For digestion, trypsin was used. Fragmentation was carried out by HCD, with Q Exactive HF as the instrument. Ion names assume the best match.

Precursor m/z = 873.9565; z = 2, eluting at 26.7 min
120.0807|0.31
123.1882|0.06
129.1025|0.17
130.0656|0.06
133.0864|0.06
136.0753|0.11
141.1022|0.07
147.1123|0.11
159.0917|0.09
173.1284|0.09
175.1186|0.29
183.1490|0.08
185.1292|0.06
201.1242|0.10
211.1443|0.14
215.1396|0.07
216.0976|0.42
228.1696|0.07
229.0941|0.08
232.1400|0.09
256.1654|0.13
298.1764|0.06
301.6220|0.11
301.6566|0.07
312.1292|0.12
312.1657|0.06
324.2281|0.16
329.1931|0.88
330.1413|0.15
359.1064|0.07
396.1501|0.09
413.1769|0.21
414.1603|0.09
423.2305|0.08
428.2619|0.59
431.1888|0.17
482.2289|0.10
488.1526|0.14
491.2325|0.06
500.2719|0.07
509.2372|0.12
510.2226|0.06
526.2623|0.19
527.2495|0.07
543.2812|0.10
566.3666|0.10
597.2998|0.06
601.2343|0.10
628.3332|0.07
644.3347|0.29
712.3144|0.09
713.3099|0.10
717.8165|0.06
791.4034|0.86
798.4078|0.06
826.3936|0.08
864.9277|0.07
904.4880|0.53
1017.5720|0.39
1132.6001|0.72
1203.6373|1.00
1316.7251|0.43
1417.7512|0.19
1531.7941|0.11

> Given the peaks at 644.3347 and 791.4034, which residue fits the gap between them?
Here the gap is 147.0687, a match for phenylalanine (F) with its residue mass of 147.0684.

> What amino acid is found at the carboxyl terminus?
R, that is, arginine.

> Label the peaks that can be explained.
120.0807 -> immonium F, 175.1186 -> y(1), 185.1292 -> int. LA, 215.1396 -> int. TL, 216.0976 -> b(2), 229.0941 -> int. NN, 232.1400 -> y(2), 312.1292 -> b(3)-18, 312.1657 -> y(3)-17, 329.1931 -> y(3), 330.1413 -> b(3), 413.1769 -> b(4)-18, 414.1603 -> b(4)-17, 428.2619 -> y(4), 431.1888 -> b(4), 526.2623 -> b(5)-18, 527.2495 -> b(5)-17, 597.2998 -> b(6)-18, 644.3347 -> y(6), 713.3099 -> b(7)-17, 791.4034 -> y(7), 826.3936 -> b(8)-17, 904.4880 -> y(8), 1017.5720 -> y(9), 1132.6001 -> y(10), 1203.6373 -> y(11), 1316.7251 -> y(12)

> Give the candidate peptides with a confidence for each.
TNNTLADLIFTDVPGR, high, 99%

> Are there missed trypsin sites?
No missed sites.

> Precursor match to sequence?
The m/z calculates to 873.9547, so the error is +2.1 ppm.

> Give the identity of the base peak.
What appears at m/z 1203.6373 is y(11), namely the last 11 residues (ADLIFTDVPGR), charge 1+.

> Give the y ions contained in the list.
y1, y2, y3, y4, y6, y7, y8, y9, y10, y11 and y12.